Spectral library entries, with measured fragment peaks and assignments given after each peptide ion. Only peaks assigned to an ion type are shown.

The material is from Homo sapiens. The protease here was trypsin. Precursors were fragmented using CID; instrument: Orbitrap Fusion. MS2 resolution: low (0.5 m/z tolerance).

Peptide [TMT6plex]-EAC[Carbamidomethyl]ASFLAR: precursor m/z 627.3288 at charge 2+
331.28 156 a1
359.25 250 y3 or b1
430.35 137 b2
590.35 171 b3
618.47 934 p-H2O++
661.27 127 b4
664.28 120 y6
730.32 318 b5-H2O
748.24 274 b5
824.31 204 y7
877.29 165 b6-H2O or y8-H2O
895.38 999 y8
1008.26 312 b7
How sure: near certain

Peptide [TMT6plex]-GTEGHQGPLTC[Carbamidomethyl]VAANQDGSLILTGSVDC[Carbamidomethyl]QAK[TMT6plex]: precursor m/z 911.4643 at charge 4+
376.35 188 y1
447.41 116 y2
448.55 41 y2 isotope
554.03 40 b9++
575.45 57 y3
604.55 45 b10++
684.66 40 b11++
711.60 49 b5
734.07 153 b12++
735.85 394 y4
769.85 257 b13++
805.13 283 b14++
811.33 46 y13++
850.89 999 y5
879.68 51 b7-NH3
926.05 172 b16++
983.60 118 b17++
1012.19 60 b18++
1055.56 137 b19++
1103.22 123 b20-H2O++
1225.38 372 b22++
1266.92 57 b23-H2O++
1397.59 100 b26++
How sure: near certain

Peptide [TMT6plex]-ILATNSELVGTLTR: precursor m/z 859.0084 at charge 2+
343.37 429 b1
456.41 398 b2
527.41 334 b3
547.36 183 y5
646.40 129 y6
849.68 465 p-H2O++
941.38 152 b7-NH3
975.42 219 y9
1072.57 185 y10-NH3
1170.42 282 b9
1190.54 540 y11
1261.41 699 y12
1262.42 185 y12 isotope
1374.65 999 y13
1375.71 354 y13 isotope
1542.81 289 b13
How sure: near certain

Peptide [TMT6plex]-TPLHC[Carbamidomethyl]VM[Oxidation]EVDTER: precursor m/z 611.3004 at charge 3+
331.28 119 b1
339.81 481 b4++
374.45 479 y6++
405.27 476 y3
419.86 999 b5++
469.49 475 b6++
520.30 210 y4
541.41 769 b3
542.81 568 b7++
577.76 317 y9++
619.34 196 y5
646.29 173 y10++
656.87 266 b9++
678.33 524 b4
679.34 158 b4 isotope
714.52 731 b10++
748.21 253 y6
895.13 563 y7
How sure: near certain

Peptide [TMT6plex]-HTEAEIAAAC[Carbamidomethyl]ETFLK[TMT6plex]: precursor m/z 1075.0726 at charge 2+
737.35 337 y4
738.46 194 y4 isotope
797.30 999 b5
798.30 514 b5 isotope
866.29 186 y5
910.29 910 b6
911.42 646 b6 isotope
981.28 745 b7
1026.25 478 y6
1052.25 563 b8
1066.21 601 p-H2O++
1097.28 408 y7
1123.22 275 b9
1168.30 711 y8
1239.36 676 y9
1352.61 393 y10
How sure: near certain